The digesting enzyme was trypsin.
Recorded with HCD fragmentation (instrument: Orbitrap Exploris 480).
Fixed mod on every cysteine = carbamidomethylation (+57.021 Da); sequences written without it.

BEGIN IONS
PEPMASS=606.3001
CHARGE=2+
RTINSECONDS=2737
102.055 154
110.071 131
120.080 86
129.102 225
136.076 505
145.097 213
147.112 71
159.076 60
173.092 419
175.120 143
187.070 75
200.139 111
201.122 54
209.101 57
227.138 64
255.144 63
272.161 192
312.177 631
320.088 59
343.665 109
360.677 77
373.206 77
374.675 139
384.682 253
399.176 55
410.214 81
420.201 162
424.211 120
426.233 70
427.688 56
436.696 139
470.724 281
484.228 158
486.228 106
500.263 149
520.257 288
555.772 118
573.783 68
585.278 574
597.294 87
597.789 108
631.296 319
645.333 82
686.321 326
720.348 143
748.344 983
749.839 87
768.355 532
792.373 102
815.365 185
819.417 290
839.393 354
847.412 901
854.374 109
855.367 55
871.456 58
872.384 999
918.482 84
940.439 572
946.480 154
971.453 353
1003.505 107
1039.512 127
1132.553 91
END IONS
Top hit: TAVTAHMNNPR
Match confidence: very high, 99%
Mods: none; Calculated monoisotopic mass: 1210.5877 Da; Bonds covered: 9 of 10; Observed mass: 1210.586 Da; Peptide ends: one end was not made by the enzyme; Order not shown by the fragments: none
Identified fragments:
| m/z | ion |
|---|---|
| 110.071 | immonium H |
| 145.097 | a2 |
| 173.092 | b2 |
| 175.120 | y1 |
| 255.144 | y2-17 |
| 272.161 | b3 |
| 373.206 | b4 |
| 384.682 | y6^2 |
| 420.201 | y7^2 |
| 426.233 | b5-18 |
| 470.724 | b9^2 |
| 500.263 | y4 |
| 520.257 | y9^2 |
| 555.772 | y10^2 |
| 597.294 | precursor-18^2 |
| 597.789 | precursor-17^2 |
| 631.296 | y5 |
| 768.355 | y6 |
| 839.393 | y7 |
| 940.439 | b9 |
| 1039.512 | y9 |